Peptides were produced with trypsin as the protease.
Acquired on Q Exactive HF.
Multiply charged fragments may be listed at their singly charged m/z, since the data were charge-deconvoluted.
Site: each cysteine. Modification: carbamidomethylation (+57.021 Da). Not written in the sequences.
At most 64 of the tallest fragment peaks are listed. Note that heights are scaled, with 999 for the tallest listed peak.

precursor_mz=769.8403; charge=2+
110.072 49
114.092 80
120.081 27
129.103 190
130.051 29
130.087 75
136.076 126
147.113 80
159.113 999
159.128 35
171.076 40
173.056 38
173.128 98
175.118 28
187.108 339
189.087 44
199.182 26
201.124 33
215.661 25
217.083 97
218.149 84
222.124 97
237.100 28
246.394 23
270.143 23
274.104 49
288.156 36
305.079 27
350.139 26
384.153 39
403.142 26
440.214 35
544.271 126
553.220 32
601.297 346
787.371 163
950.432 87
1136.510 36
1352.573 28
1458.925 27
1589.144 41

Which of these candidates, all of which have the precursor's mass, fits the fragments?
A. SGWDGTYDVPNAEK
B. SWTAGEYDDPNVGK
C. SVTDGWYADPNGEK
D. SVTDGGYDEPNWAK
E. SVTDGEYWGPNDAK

Option: E; peptide: SVTDGEYWGPNDAK.

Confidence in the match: high, 99%
What each peak is:
y1-H2O: 129.103
y1-NH3: 130.087
imm(Y): 136.076
y1: 147.113
a2: 159.113
int DG: 173.056
b2: 187.108
int TD-CO: 189.087
y2-NH3: 201.124
int TD: 217.083
y2: 218.149
b3-H2O: 270.143
int TDG: 274.104
b3: 288.156
int GPND: 384.153
y5: 544.271
y6: 601.297
y7: 787.371
y8: 950.432
y10: 1136.510
y12: 1352.573